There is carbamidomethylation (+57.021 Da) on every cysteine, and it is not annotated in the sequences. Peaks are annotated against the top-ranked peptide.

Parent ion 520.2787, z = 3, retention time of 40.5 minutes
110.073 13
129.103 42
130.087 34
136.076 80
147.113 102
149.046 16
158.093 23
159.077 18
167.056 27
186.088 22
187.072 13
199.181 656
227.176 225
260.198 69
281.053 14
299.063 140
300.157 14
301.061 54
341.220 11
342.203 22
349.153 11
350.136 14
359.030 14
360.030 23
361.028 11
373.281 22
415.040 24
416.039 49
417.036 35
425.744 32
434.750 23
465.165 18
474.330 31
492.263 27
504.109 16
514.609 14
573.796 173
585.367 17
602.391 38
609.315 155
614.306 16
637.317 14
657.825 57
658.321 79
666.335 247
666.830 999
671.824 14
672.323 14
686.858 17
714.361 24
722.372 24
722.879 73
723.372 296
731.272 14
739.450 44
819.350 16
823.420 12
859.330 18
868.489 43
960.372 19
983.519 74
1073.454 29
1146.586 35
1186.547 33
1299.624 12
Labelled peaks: 147.113 [y1]; 260.198 [y2]; 373.281 [y3]; 474.330 [y4]; 602.391 [y5]; 739.450 [y6]; 868.489 [y7]; 434.750 [y7++]; 983.519 [y8]; 492.263 [y8++]; 1146.586 [y9]; 573.796 [y9++]; 609.315 [y10++]; 666.830 [y11++]; 723.372 [y12++]; 227.176 [b2]; 342.203 [b3]; 1186.547 [b10]; 1299.624 [b11]; 129.103 [y1-H2O]; 130.087 [y1-NH3]; 585.367 [y5-NH3]; 425.744 [y7-H2O++]; 657.825 [y11-H2O++]; 658.321 [y11-NH3++]; 714.361 [y12-H2O++]; 199.181 [a2]; 159.077 [int(N[+0.9840]A-CO)]; 187.072 [int(N[+0.9840]A)]; 300.157 [int(LN[+0.9840]A)]; 350.136 [int(N[+0.9840]AY)]; 465.165 [int(N[+0.9840]AYD)]; 110.073 [imm(H)]; 136.076 [imm(Y)]
Likeliest peptide: LLN[+0.9840]AYDEHQTLLK 99%
Elemental formula: C70H111N17O23 | Theoretical neutral mass: 1557.8039 Da | Error: +6.7 ppm | Bond coverage: 12 of 12 | From protein: Pre-mRNA-processing factor 39 (PRPF39, Q86UA1) | Protein positions: 587-599 | Taxon: Homo sapiens | Order not fixed by the main ion series: none

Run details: This sample is of Homo sapiens origin. Digestion: trypsin. Fragmentation mode: HCD.